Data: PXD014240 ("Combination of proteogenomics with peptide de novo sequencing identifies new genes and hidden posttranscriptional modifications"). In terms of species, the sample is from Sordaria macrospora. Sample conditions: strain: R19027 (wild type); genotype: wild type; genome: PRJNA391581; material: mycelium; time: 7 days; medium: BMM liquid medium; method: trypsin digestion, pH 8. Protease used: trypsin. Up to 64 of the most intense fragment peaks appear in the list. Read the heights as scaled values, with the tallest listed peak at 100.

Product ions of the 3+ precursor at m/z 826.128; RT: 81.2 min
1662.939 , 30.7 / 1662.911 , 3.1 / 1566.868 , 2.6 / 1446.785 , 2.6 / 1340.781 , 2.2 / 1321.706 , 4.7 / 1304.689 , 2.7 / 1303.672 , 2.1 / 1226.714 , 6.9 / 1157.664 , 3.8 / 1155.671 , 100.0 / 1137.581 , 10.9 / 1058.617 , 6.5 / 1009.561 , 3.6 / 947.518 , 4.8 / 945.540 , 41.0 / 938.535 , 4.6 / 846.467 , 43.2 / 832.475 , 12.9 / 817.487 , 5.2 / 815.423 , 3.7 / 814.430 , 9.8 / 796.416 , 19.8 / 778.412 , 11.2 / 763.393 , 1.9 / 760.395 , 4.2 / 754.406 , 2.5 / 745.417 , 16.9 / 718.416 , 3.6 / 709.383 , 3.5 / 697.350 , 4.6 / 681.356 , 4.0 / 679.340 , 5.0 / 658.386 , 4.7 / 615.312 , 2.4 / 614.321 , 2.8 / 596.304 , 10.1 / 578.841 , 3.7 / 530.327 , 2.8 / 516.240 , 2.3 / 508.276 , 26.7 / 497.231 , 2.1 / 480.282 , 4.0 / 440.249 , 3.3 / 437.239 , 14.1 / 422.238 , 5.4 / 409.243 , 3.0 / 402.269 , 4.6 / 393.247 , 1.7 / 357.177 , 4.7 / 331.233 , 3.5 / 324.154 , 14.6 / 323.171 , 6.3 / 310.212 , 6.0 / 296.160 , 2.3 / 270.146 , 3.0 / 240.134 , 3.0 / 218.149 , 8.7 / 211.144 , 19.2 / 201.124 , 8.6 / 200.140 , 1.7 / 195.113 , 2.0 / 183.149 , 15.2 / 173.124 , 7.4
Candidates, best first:
1) SLSSPAATVPPELAPLVTSQQAIAK [0.99]
Modifications: none | Calculated monoisotopic mass: 2475.3585 Da | Bond coverage: 15 of 24 | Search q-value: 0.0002 | Protein: CID domain-containing protein (SMACR_04470, A0A8S8ZYL9) | Position in protein: 146-170 | Organism: Sordaria macrospora | Stretches of unproven order: S1-L2, S3-A7, T8-V9, P10-E12, A24-K25
Fragment assignments: internal-PL-CO = 183.149, internal-PP = 195.113, y_2-H2O = 200.140, b_2 = 201.124, internal-PL = 211.144, y_2 = 218.149, internal-PAA = 240.134, b_3-H2O = 270.146, internal-PLV = 310.212, internal-PPE = 324.154, y_3 = 331.233, b_4-H2O = 357.177, y_4 = 402.269, internal-PPEL = 437.239, internal-PAATV = 440.249, internal-PPELA = 508.276, y_5 = 530.327, b_7-H2O = 596.304, b_7 = 614.321, y_6 = 658.386, b_8-H2O = 697.350, y_7 = 745.417, b_9-H2O = 796.416, b_9 = 814.430, y_8 = 846.467, y_9 = 945.540, y_10 = 1058.617, b_12 = 1137.581, y_11 = 1155.671, y_12 = 1226.714, b_14-H2O = 1303.672, b_14 = 1321.706, y_16 = 1662.939